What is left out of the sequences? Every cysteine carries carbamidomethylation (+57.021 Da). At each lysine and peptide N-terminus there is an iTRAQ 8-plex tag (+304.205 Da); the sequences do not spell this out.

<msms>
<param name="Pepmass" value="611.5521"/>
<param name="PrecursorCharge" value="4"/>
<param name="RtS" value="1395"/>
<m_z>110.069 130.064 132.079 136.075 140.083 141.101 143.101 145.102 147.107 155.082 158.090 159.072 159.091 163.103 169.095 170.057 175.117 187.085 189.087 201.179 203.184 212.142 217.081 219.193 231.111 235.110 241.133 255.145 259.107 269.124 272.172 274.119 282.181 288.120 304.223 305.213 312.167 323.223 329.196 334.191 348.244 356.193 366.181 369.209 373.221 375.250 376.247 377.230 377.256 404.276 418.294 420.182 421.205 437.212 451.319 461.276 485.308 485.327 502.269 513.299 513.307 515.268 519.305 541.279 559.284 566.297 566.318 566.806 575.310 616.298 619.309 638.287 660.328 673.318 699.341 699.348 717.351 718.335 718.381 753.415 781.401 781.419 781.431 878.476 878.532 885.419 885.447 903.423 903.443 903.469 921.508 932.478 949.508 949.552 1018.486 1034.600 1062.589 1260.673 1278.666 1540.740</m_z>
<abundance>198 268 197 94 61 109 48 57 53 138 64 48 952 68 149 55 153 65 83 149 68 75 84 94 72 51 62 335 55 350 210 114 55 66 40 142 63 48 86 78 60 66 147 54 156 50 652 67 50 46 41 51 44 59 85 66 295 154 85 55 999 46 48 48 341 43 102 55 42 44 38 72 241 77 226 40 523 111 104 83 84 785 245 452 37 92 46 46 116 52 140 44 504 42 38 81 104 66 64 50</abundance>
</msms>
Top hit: AHPGNPAISEFDWGTGETPR [near certain]
Bond coverage: 17 of 19 | From protein: MBD domain-containing protein (Ahy_A07g037392, A0A445CIM7) | Residues: 123-142 | Taxon: Arachis hypogaea | Measured neutral mass: 2442.179 Da | Stretches of unproven order: P3-G4, F11-D12
Annotated peaks:
175.117: y1 +R
272.172: y2 +P
373.221: y3 +T
502.269: y4 +E
559.284: y5 +G
660.328: y6 +T
717.351: y7 +G
903.423: y8 +W
376.247: b1 +A
513.307: b2 +H
334.191: b4^2 +PG
781.431: b5 +N
878.476: b6 +P
949.508: b7 +A
1062.589: b8 +I
575.310: b9^2 +S
1278.666: b10 +E
1540.740: b12 +FD
158.090: y1-NH3
255.145: y2-NH3
356.193: y3-NH3
541.279: y5-H2O
699.341: y7-H2O
885.419: y8-H2O
932.478: b7-NH3
566.318: b9-H2O^2
566.806: b9-NH3^2
1260.673: b10-H2O
485.308: a2
1034.600: a8
141.101: PA-CO internal
155.082: PG internal
169.095: PA internal
189.087: SE-CO internal
217.081: SE internal
269.124: PGN internal
282.181: PAI internal
369.209: PAIS internal
437.212: PGNPA internal
110.069: imm(H)
159.091: imm(W)
305.213: intact tag

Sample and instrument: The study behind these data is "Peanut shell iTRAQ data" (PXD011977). The material is from Arachis hypogaea. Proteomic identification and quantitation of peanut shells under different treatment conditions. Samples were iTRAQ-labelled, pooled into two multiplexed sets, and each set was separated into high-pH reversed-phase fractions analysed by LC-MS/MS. Sample details: run type: fraction series; material: shell; extract: high-pH reversed-phase peptide fraction; itraq channels: mixed treatment conditions. Digest: trypsin. Mass spectrometer used: TripleTOF 5600.